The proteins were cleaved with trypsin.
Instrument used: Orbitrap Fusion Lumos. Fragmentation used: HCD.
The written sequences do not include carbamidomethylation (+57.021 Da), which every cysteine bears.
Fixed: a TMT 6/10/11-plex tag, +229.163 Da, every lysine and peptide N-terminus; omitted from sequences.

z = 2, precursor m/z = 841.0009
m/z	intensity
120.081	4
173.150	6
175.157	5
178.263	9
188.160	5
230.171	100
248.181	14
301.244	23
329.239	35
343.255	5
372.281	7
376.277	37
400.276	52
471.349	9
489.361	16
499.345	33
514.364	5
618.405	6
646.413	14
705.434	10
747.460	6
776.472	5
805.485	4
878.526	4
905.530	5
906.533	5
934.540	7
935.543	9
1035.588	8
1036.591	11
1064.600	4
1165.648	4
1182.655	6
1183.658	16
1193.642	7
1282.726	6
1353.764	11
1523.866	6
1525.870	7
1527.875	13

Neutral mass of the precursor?
(m/z − 1.00728) × 2 = 1679.987 Da.

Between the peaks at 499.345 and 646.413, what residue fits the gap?
Gap of 147.068 observed, consistent with residue mass 147.068 for phenylalanine (F).

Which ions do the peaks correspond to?
376.277 -> y1 | 489.361 -> y2 | 618.405 -> y3 | 705.434 -> y4 | 776.472 -> y5 | 934.540 -> y7 | 1035.588 -> y8 | 1182.655 -> y9 | 329.239 -> b1 | 400.276 -> b2 | 499.345 -> b3 | 646.413 -> b4 | 747.460 -> b5 | 905.530 -> b7 | 301.244 -> a1 | 372.281 -> a2 | 471.349 -> a3 | 120.081 -> Imm-F | 230.171 -> cleaved tag

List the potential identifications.
VAVFTGTASEIK (secure)